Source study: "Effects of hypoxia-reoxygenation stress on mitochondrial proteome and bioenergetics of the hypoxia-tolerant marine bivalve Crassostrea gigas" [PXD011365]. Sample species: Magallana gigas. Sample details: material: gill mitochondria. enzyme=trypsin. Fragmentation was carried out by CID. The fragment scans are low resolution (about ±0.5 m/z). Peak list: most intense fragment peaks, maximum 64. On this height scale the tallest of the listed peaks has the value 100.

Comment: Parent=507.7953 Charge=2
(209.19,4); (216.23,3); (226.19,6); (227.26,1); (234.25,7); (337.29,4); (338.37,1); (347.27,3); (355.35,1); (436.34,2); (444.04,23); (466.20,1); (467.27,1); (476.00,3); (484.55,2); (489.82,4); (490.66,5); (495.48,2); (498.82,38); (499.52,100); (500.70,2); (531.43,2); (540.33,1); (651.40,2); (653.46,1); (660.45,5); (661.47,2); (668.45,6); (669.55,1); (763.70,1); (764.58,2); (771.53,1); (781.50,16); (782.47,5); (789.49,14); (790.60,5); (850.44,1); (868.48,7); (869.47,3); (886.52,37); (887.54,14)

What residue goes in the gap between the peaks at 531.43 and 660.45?
gap=129.02; residue=glutamate (E); residue mass=129.04

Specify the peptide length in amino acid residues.
Residue count: 9.

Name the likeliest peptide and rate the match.
KPEEAIISK
Confidence: 0.99

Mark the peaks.
b2-17 (209.19), y2-18 (216.23), b2 (226.19), y2 (234.25), b3-18 (337.29), y3 (347.27), y8^2+ (444.04), precursor-18^2+ (498.82), y5 (531.43), y6 (660.45), y6 13C (661.47), b6 (668.45), b6 13C (669.55), b7 (781.50), b7 13C (782.47), y7 (789.49), y7 13C (790.60), y8 (886.52), y8 13C (887.54)

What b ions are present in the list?
b2, b6 and b7.

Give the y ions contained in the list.
y2, y3, y5, y6, y7 and y8.

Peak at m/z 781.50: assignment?
m/z 781.50 = b7; the first 7 residues (KPEEAII), charge 1+.

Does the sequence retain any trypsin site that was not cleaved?
Count: 0.